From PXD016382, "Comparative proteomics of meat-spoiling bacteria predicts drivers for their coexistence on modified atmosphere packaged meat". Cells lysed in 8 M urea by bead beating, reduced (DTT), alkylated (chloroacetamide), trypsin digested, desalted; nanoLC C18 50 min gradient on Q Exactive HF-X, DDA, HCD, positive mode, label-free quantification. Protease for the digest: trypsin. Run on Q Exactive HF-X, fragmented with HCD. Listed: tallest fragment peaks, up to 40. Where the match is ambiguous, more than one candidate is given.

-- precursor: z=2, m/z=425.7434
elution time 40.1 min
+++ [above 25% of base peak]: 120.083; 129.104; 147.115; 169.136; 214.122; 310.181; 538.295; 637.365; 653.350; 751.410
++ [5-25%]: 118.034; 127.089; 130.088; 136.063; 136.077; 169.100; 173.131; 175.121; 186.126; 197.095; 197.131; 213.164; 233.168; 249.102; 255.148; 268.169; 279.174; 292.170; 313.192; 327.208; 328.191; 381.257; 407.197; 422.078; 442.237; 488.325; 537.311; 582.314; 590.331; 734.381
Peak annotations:
* 147.115 = y1
* 637.365 = y5
* 751.410 = y6
* 214.122 = b2
* 327.208 = b3
* 129.104 = y1-18
* 130.088 = y1-17
* 734.381 = y6-17
* 197.095 = b2-17
* 310.181 = b3-17
* 186.126 = a2
* 136.077 = immonium Y
Possible peptides:
- VNLYVDK	90%
Modifications: none; Formula: C39H63N9O12; Intensity explained: 51%; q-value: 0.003; Protein: Phosphoglucosamine mutase (glmM, A0AAW9JVI3); Residues: 433-439; Precursor neutral mass: 849.472 Da; Order not fixed by the main ion series: Y4-D6